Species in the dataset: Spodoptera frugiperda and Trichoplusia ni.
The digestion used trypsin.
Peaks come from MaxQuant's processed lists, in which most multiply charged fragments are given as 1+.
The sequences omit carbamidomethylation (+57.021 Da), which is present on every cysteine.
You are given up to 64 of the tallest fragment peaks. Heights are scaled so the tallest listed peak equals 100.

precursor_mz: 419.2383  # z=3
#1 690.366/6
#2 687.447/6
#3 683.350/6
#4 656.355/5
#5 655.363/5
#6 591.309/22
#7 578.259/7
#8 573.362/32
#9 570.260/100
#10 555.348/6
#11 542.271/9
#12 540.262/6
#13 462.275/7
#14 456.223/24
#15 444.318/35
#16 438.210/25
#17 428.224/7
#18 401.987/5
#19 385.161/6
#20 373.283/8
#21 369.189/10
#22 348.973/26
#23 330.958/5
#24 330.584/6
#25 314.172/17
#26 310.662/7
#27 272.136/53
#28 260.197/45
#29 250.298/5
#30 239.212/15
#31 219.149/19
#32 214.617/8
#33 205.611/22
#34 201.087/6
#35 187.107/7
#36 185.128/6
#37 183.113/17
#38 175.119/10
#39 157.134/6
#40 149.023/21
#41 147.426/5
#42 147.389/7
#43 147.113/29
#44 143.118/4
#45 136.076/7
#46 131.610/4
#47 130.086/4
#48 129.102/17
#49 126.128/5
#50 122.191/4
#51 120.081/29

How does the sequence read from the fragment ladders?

For the precursor at m/z 419.2383 in charge state 3+, the neutral mass is 1254.693 Da.

y series (read from the C-terminus; start 19.018, water plus a proton):
y1 147.113: +128.095 = K
y2 260.197: +113.084 = L/I
y3 373.283: +113.086 = L/I
y4 444.318: +71.035 = A
y5 573.362: +129.044 = E
MH+ exceeds the last y ion by 682.34, corresponding to an unresolved gap

From the N-terminus, the b series, with one proton (1.007) as its origin:
b2 272.136: +271.129 = a mass that would fit D + R
b3 369.189: +97.053 = P
b4 456.223: +87.034 = S
b5 570.260: +114.037 = N
b6 683.350: +113.090 = L/I

What the steps support is {271.129}PSNLEALLK; they leave the rest open. I and L are not distinguished.

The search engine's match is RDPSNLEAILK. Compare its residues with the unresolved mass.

RD weighs 271.128, for the gap of 271.129.
The whole peptide comes to 1254.693 Da, against 1254.693 measured.

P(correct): 0.99
Ion assignments: {"129.102": "y(1)-H2O", "130.086": "y(1)-NH3", "147.113": "y(1)", "157.134": "internal-AI-CO", "185.128": "internal-AI", "201.087": "internal-EA", "260.197": "y(2)", "272.136": "b(2)", "314.172": "internal-LEA", "369.189": "b(3)", "373.283": "y(3)", "428.224": "a(4)", "438.210": "b(4)-H2O", "444.318": "y(4)", "456.223": "b(4)", "542.271": "a(5)", "555.348": "y(5)-H2O", "570.260": "b(5)", "573.362": "y(5)", "683.350": "b(6)"}